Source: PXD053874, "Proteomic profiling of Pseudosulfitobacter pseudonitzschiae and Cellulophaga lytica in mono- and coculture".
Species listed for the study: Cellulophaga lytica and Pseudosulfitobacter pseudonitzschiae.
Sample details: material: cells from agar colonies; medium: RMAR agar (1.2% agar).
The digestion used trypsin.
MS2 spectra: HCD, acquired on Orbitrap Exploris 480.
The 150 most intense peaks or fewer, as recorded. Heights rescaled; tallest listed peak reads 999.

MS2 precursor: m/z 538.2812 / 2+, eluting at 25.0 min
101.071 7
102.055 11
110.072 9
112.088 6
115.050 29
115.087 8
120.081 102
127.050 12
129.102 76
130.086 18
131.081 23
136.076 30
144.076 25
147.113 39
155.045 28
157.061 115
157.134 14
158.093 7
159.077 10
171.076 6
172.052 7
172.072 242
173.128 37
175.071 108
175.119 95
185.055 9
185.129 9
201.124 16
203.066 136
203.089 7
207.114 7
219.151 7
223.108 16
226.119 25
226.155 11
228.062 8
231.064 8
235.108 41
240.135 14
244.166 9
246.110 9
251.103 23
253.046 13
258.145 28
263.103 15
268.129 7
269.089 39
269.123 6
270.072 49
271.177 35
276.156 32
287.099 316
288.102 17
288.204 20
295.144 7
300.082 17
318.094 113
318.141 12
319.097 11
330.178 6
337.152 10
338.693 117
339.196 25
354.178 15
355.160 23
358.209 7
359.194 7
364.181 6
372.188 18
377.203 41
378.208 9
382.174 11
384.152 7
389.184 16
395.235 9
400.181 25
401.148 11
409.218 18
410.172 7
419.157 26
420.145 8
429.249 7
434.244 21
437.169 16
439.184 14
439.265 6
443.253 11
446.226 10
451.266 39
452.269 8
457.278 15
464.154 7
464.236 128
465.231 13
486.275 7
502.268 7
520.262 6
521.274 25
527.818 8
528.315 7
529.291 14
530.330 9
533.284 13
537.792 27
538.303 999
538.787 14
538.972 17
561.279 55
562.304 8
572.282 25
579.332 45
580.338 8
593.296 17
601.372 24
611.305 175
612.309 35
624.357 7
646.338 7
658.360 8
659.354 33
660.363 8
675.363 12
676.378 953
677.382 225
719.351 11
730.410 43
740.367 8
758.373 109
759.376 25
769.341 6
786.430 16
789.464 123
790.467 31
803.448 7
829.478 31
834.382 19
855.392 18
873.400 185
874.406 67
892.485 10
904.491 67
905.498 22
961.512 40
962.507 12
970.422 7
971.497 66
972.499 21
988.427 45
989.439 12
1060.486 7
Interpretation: NGDIPQYLR
Conf.: 99%
Could also be: -
Mods: none
Molecular formula: C47H74N14O15
Precursor mass error: +1.9 ppm
Bond coverage: 8 of 8
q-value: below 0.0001
Protein match: ATP phosphoribosyltransferase (hisG, F0RCP4)
Protein positions: 52-60
Order not shown by the fragments: none
Interpreted peaks:
immonium Q 101.071
immonium R-NH3 112.088
immonium Y 136.076
a2 144.076
b2-NH3 155.045
y1-NH3 158.093
b2 172.072
y1 175.119
int PQ 226.119
b3-H2O 269.089
b3-NH3 270.072
y2-NH3 271.177
b3 287.099
b3 isotope 288.102
y2 288.204
y5-NH3 2+ 330.178
y5 2+ 338.693
y5 2+ isotope 339.196
a4 372.188
b4-H2O 382.174
int PQY 389.184
y6 2+ 395.235
b4 400.181
y3-NH3 434.244
y3 451.266
y3 isotope 452.269
int IPQY 502.268
y4-NH3 562.304
y4 579.332
y4 isotope 580.338
y5-NH3 659.354
y5-NH3 isotope 660.363
y5 676.378
y5 isotope 677.382
y6 789.464
y6 isotope 790.467
y7 904.491
y7 isotope 905.498
y8 961.512
Probable co-eluting peptide: SDDFFSTEK/2 at m/z 538.23, with y1 147.113, b2 203.066, y2 276.156, b3 318.094, y3 377.203, y4 464.236, y5 611.305, y6 758.373, y7 873.400, y8 988.427